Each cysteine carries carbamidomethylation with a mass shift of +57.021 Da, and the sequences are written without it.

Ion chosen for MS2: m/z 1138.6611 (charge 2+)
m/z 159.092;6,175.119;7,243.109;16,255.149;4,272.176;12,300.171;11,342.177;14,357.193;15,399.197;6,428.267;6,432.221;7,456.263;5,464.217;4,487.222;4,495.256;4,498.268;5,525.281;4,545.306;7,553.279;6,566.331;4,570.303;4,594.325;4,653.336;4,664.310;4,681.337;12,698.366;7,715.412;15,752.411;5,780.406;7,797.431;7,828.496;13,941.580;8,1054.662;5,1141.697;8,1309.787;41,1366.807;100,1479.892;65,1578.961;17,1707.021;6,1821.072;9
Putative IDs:
1. WLGVNQVIGPASLILGLIQER | 0.99
Intensity explained: 91%; Bond coverage: 16 of 20; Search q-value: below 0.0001; Observed mass: 2275.308 Da; Order not fixed by the main ion series: W1-L2, P10-A11, G16-L17, Q19-E20
Peak assignments:
ion	m/z
imm(W)	159.092
y1	175.119
internal NQ	243.109
a2	272.176
b2	300.171
internal VNQ	342.177
b3	357.193
internal GVNQ	399.197
a4	428.267
y3	432.221
b4	456.263
y4	545.306
b5-NH3	553.279
b5	570.303
b6-NH3	681.337
b6	698.366
y6	715.412
b7-NH3	780.406
b7	797.431
y7	828.496
y8	941.580
y9	1054.662
y10	1141.697
y12	1309.787
y13	1366.807
y14	1479.892
y15	1578.961
y16	1707.021
y17	1821.072

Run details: organism=Moorella thermoacetica ATCC 39073. The sample: strain: ATCC 39073. Cleavage enzyme: trypsin. Setup: Orbitrap Fusion Lumos, HCD.